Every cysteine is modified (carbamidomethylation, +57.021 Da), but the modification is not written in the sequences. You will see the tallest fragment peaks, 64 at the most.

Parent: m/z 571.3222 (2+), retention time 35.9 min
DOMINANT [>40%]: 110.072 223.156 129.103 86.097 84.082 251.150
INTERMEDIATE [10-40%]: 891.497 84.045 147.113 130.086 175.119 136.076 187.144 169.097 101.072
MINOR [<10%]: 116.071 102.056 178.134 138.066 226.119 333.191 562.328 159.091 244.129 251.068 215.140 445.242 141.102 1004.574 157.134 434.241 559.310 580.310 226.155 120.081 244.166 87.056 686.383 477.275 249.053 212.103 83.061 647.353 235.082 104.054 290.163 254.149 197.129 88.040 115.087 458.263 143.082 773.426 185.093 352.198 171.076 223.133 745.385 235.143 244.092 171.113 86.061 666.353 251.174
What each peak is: 147.113 (y1 +K), 333.191 (y2 +W), 434.241 (y3 +T), 562.328 (y4 +K), 891.497 (y7 +TLD), 1004.574 (y8 +I), 251.150 (b2 +HI), 352.198 (b3 +T), 580.310 (b5 +LD), 129.103 (y1-18), 130.086 (y1-17), 773.426 (y6-17), 223.156 (a2), 187.144 (int IT-28), 197.129 (int IT-18), 215.140 (int IT), 244.129 (int DK), 458.263 (int TLDK), 84.082 (K-17 immonium), 86.097 (L/I immonium), 88.040 (D immonium), 110.072 (H immonium), 159.091 (W immonium)
Top candidate: HITLDKTWK
Posterior probability: 0.99
Modified residues: none; Elemental formula: C53H84N14O14; Monoisotopic mass: 1140.6291 Da; Precursor mass error: +0.6 ppm; From protein: N-acetylneuraminate-9-phosphate synthase (NANS, Q9NR45); Location: 238-246; Protein's organism: Homo sapiens; Precursor neutral mass: 1140.630 Da

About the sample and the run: Derived from Homo sapiens. Experimental condition: material: colon mucosa biopsy; clinical group: rheumatoid arthritis, gastrointestinal healthy; method: label-free LC-MS/MS, Q Exactive Plus, positive DDA. Enzyme: trypsin. Fragmentation: HCD.